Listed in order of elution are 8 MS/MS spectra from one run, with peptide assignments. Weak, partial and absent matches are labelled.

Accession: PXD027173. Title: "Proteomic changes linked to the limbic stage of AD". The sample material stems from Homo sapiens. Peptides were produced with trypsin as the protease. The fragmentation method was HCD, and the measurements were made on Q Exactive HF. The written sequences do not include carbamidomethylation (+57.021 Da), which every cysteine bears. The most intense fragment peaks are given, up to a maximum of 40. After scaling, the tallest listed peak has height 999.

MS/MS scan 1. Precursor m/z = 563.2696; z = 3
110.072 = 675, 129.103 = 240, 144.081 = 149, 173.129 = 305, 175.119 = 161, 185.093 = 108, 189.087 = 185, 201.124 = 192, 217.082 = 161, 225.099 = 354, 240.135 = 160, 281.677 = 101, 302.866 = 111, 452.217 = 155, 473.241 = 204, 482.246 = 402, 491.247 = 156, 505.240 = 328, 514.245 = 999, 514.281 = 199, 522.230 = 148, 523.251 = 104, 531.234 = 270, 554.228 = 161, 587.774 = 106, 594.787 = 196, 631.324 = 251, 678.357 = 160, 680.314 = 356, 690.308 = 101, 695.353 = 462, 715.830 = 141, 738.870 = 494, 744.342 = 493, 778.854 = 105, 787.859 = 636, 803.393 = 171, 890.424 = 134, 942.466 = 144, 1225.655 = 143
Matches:
1. LSGAGGAGGFRSQS(+79.97)LSR	40%
2. LSGAGGAGGFRSQSLS(+79.97)R	25%
3. LSGAGGAGGFRS(+79.97)QSLSR	25%
What each peak is under the best match:
173.129  a2+
175.119  y1+
201.124  b2+
240.135  b3-H2O+
587.774  y10++
631.324  y13-H3PO4++
680.314  y13++
695.353  y15-H3PO4++
715.830  y14++
738.870  y16-H3PO4++
744.342  y15++
778.854  y16-H2O++
787.859  y16++

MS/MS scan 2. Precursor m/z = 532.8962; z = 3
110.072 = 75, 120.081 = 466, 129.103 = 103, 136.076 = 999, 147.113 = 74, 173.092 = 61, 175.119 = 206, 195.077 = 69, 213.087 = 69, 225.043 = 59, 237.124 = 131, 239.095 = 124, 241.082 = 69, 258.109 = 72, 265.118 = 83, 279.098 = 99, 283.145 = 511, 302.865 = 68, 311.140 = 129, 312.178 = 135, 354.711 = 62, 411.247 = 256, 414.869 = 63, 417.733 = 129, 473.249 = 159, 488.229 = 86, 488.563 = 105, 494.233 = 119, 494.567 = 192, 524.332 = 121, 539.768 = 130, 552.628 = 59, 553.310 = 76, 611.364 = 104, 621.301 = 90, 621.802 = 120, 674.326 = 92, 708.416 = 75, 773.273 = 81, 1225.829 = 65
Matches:
1. QEYDES(+79.97)GPSIVHR	99%
What each peak is:
110.072  imm. H
136.076  imm. Y
175.119  y1+
241.082  b2-NH3+
258.109  b2+
279.098  YD internal
312.178  y2+
354.711  y6++
411.247  y3+
417.733  y8-H3PO4++
524.332  y4+
539.768  y10-H3PO4++
611.364  y5+
621.301  y11-H3PO4++
621.802  y11-H3PO4++ 13C
708.416  y6+

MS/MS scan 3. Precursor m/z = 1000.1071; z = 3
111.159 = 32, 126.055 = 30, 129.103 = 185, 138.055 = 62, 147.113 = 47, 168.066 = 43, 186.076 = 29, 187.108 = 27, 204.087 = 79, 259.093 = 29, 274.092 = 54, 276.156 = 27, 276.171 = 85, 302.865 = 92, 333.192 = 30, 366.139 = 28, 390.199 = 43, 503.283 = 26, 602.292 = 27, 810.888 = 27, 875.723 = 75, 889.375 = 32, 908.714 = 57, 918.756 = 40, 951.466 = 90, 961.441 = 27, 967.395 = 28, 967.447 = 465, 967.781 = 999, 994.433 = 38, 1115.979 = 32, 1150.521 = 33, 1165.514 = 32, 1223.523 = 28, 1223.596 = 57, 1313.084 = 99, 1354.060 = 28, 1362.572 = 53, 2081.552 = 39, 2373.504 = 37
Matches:
1. FKGPGDTSNFDDYEEEEIRVS(+79.97)INEK	40%
2. FKGPGDTS(+79.97)NFDDYEEEEIRVSINEK	30%
3. FKGPGDT(+79.97)SNFDDYEEEEIRVSINEK	20%
What each peak is under the best match:
129.103  y1-H2O+
147.113  y1+
276.156  y2+
276.171  b2+
333.192  b3+
390.199  y3+
503.283  y4+
602.292  b6+
889.375  y22+++
967.447  p-H3PO4+++
967.781  p-H3PO4+++ 13C
994.433  p-NH3+++
1313.084  b23-H3PO4++

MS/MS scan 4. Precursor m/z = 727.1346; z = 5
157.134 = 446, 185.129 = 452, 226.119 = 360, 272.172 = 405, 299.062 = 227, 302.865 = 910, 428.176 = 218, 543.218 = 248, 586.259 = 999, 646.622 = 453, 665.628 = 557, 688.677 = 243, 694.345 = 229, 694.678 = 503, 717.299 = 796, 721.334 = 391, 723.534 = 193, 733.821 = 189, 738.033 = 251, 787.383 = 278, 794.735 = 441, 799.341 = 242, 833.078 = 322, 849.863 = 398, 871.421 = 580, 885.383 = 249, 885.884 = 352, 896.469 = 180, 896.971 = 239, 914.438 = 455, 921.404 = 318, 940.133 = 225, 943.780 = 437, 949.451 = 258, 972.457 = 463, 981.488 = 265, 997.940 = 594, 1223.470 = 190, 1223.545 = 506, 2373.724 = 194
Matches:
1. RGEDAGMSS(+79.97)EDDGLPRSPPEMSLLHDVGPGTTIK	25%
2. RGEDAGMS(+79.97)SEDDGLPRSPPEMSLLHDVGPGTTIK	20%
3. RGEDAGMSSEDDGLPRS(+79.97)PPEMSLLHDVGPGTTIK	15%
What each peak is under the best match:
586.259  b6+
717.299  b7+
723.534  p-H2O^5
896.469  y17++
896.971  y17++ 13C
972.457  y27+++

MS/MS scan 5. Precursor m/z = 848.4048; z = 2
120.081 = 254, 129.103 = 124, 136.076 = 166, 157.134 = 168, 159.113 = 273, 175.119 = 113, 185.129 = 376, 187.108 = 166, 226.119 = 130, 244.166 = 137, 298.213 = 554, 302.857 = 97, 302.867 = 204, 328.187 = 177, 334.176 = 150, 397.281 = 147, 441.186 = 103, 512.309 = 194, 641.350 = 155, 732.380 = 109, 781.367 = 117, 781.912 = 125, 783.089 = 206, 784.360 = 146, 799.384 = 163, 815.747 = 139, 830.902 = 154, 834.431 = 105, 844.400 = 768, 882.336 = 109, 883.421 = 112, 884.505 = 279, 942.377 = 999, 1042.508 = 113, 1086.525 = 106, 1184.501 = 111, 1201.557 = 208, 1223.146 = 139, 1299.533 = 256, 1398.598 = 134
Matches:
1. AILVDLEPGTMDS(+79.97)VR	98%
What each peak is:
157.134  a2+
175.119  y1+
185.129  b2+
298.213  b3+
328.187  LVD internal
397.281  b4+
441.186  y3+
512.309  b5+
844.400  y8-H3PO4+
942.377  y8+
1086.525  y10-H3PO4+
1184.501  y10+
1201.557  y11-H3PO4+
1299.533  y11+
1398.598  y12+

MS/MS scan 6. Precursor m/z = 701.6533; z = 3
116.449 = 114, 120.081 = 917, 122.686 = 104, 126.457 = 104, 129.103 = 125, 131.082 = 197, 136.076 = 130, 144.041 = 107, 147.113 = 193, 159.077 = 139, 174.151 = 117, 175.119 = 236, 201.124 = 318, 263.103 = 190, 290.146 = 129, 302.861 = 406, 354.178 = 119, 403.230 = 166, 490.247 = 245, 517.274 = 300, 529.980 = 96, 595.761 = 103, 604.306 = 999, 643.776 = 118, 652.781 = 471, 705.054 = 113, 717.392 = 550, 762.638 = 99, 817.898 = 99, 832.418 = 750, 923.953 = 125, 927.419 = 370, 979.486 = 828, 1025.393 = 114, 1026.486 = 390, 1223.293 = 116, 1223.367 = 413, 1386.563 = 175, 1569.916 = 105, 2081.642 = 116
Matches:
1. GTGGVDTAAT(+79.97)GGVFDISNLDR	70%
2. GTGGVDT(+79.97)AATGGVFDISNLDR	30%
What each peak is under the best match:
120.081  imm. F
131.082  a2+
159.077  b2+
175.119  y1+
201.124  IS internal
263.103  FD internal
290.146  y2+
354.178  b5-H2O+
403.230  y3+
490.247  y8++
517.274  y4+
604.306  y5+
717.392  y6+
832.418  y7+
923.953  y19-H3PO4++
927.419  b12-H3PO4+
979.486  y8+
1025.393  b12+
1026.486  b13-H3PO4+
1386.563  b15+

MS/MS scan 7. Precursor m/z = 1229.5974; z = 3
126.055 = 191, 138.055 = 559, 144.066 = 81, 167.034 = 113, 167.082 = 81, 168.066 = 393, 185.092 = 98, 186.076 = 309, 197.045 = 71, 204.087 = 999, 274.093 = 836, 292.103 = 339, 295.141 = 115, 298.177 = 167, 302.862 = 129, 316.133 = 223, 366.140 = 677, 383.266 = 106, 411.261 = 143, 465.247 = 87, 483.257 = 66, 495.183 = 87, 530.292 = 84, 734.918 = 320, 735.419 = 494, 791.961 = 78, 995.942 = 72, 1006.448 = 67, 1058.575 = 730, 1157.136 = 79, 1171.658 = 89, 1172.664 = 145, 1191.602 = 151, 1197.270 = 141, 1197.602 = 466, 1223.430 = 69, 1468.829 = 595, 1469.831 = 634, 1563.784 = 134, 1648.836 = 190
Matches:
1. SPQGLSDTGYSSDGISSS(+79.97)LGEIPSLIPTDEKDILK	15%
2. SPQGLSDTGYSSDGISS(+79.97)SLGEIPSLIPTDEKDILK	10%
3. SPQGLSDTGYSS(+79.97)DGISSSLGEIPSLIPTDEKDILK	10%
4. SPQGLSDTGYSSDGIS(+79.97)SSLGEIPSLIPTDEKDILK	10%
What each peak is under the best match:
167.082  b2-H2O+
185.092  b2+
295.141  b3-H2O+
298.177  IPS internal
411.261  IPSL internal
465.247  b5-H2O+
483.257  b5+
734.918  y13++
735.419  y13++ 13C
1006.448  b10+
1058.575  y9+
1171.658  y10+
1468.829  y13+
1469.831  y13+ 13C

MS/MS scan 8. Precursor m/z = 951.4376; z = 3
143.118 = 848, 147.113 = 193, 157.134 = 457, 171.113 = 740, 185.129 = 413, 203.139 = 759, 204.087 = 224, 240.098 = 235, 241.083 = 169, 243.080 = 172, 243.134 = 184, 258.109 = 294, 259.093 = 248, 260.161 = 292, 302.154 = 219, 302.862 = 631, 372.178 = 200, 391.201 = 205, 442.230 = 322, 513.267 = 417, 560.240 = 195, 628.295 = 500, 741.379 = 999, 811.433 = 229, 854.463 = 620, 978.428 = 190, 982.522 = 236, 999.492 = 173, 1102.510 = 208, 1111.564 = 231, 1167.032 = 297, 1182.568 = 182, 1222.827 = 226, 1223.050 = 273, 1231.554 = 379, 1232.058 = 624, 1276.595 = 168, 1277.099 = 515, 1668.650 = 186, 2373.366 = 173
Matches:
1. AIEQADLLQEEDES(+79.97)PRSVLEEMGLA	70%
2. AIEQADLLQEEDESPRS(+79.97)VLEEMGLA	30%
What each peak is under the best match:
143.118  GL-CO internal
157.134  a2+
171.113  GL internal
185.129  b2+
203.139  y2+
240.098  EQ-H2O internal
241.083  EE-H2O internal
243.134  IE internal
258.109  EQ internal
259.093  EE internal
260.161  y3+
302.154  MGL internal
372.178  LEE internal
391.201  y4+
442.230  b4+
513.267  b5+
628.295  b6+
741.379  b7+
854.463  b8+
982.522  b9+
1102.510  b19++
1111.564  b10+
1167.032  b20++
1182.568  b21-H3PO4++
1223.050  b21-NH3++
1231.554  b21++
1232.058  b21++ 13C
1276.595  b23-H3PO4++